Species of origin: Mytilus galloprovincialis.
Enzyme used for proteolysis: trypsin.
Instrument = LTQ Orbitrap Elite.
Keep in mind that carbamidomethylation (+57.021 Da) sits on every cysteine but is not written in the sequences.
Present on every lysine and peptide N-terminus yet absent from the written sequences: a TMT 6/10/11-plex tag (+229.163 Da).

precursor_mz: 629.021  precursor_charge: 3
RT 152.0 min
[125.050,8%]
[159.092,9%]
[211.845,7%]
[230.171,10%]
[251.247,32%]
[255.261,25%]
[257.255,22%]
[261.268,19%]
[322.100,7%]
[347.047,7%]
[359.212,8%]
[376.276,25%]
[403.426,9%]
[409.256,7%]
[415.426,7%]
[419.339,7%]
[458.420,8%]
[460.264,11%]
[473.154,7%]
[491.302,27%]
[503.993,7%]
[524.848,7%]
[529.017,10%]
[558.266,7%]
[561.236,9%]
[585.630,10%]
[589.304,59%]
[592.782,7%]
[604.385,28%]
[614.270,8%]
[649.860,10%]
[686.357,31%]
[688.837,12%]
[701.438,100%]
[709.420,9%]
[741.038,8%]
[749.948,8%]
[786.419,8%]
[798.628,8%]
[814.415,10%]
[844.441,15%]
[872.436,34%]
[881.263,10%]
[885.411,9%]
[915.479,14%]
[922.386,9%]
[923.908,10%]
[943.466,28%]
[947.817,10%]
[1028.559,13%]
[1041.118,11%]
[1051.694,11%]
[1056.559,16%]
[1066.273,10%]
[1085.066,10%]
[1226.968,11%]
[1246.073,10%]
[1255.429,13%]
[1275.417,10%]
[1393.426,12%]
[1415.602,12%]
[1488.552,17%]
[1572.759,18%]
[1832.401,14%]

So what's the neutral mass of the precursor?
1884.041 Da, from (m/z − 1.00728) × 3.

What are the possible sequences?
ETEPWAIQPLDK (confident)

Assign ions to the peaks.
376.276 y1, 491.302 y2, 604.385 y3, 701.438 y4, 359.212 b1, 460.264 b2, 589.304 b3, 686.357 b4, 872.436 b5, 943.466 b6, 1056.559 b7, 844.441 a5, 915.479 a6, 1028.559 a7, 159.092 W immonium, 230.171 cleaved tag

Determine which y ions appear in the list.
y1, y2, y3 and y4.

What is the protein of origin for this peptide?
Aspartyl aminopeptidase (MGAL_10B022580, A0A8B6CUP0), residues 56 to 67.